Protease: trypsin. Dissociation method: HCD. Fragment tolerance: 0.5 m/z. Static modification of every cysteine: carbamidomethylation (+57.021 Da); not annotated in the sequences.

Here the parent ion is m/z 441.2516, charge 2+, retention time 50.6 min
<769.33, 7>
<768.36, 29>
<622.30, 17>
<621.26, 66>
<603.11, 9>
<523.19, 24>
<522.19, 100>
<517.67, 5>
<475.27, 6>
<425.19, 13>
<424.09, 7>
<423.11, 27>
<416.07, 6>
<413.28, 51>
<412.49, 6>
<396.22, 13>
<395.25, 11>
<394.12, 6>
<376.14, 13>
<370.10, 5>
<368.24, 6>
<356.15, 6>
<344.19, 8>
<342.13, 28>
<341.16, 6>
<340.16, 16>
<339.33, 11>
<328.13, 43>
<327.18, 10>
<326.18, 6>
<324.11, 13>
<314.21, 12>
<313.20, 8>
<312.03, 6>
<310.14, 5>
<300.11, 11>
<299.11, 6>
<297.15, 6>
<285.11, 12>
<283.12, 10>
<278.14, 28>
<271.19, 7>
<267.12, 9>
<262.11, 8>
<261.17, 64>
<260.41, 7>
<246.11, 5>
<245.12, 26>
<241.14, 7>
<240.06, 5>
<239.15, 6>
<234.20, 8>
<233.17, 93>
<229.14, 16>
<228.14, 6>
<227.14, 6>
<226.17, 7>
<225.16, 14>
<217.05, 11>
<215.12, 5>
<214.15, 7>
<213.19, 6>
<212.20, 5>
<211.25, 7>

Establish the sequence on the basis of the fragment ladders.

Precursor record: m/z 441.2516 | charge 2+ | neutral mass 880.489 Da.

The y series is read from the C-terminus and starts from water plus a proton (19.018):
y2 278.14: +259.12 = possibly C(+57.02) + V, or K/Q + M (order not shown)
y3 425.19: +147.05 = F
y4 522.19: +97.00 = P
y5 621.26: +99.07 = V
y6 768.36: +147.10 = F
Beyond the last y ion, up to the whole peptide (MH+): 113.14 = L/I

So far the sequence reads LFVPF[259.12], with masses in place of the unread parts. I and L are not distinguished.

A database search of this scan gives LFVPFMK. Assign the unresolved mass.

259.12 = MK (calculated 259.135)
The peptide's calculated mass is 880.488 Da.

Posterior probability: 99%
Fragment annotation:
  233.17 a_2
  261.17 b_2
  278.14 y_2
  342.13 b_3-H2O
  425.19 y_3
  522.19 y_4
  523.19 y_4 iso1
  621.26 y_5
  622.30 y_5 iso1
  768.36 y_6
  769.33 y_6 iso1